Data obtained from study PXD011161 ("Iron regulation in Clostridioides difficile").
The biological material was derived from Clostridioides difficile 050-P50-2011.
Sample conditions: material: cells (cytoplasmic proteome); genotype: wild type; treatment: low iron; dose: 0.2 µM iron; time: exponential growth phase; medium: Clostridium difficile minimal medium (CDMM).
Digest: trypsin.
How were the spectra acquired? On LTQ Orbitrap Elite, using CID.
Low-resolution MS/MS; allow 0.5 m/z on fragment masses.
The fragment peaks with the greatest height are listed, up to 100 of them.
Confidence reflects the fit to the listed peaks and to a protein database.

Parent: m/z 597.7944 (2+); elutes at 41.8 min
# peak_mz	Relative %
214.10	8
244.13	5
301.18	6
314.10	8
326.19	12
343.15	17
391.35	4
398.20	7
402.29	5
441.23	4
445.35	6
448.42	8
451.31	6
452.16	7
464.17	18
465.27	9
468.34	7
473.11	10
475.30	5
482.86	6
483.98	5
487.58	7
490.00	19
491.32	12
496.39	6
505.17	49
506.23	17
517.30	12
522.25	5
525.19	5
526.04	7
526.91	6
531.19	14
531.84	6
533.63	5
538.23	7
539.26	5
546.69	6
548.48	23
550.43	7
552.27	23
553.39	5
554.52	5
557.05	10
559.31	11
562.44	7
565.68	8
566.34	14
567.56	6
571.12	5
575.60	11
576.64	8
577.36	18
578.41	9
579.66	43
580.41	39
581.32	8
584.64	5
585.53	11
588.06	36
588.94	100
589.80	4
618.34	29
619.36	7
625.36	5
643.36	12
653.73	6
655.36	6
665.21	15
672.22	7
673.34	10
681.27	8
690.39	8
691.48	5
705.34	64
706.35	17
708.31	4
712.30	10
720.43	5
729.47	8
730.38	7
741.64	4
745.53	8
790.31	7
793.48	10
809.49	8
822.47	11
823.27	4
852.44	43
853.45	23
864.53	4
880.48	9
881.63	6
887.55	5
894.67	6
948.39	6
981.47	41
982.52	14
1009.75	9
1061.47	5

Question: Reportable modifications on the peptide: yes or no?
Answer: Yes, namely oxidation on M8.

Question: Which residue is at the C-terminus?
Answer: Lysine (K).

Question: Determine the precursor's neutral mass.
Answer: With 1.00728 as the proton mass, (m/z − 1.00728) × 2 = 1193.574 Da.

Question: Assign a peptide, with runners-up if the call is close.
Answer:
1. VNEFSIGM(ox)GPK, probability 99%

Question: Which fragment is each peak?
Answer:
244.13: y2
301.18: y3
505.17: y5
618.34: y6
705.34: y7
852.44: y8
981.47: y9
491.32: y9++
548.48: y10++
214.10: b2
343.15: b3
577.36: b5
690.39: b6
326.19: b3-NH3
473.11: b4-NH3
559.31: b5-H2O
673.34: b6-NH3
588.94: p-H2O++
506.23: y5 isotope
578.41: b5 isotope
619.36: y6 isotope
706.35: y7 isotope
853.45: y8 isotope
982.52: y9 isotope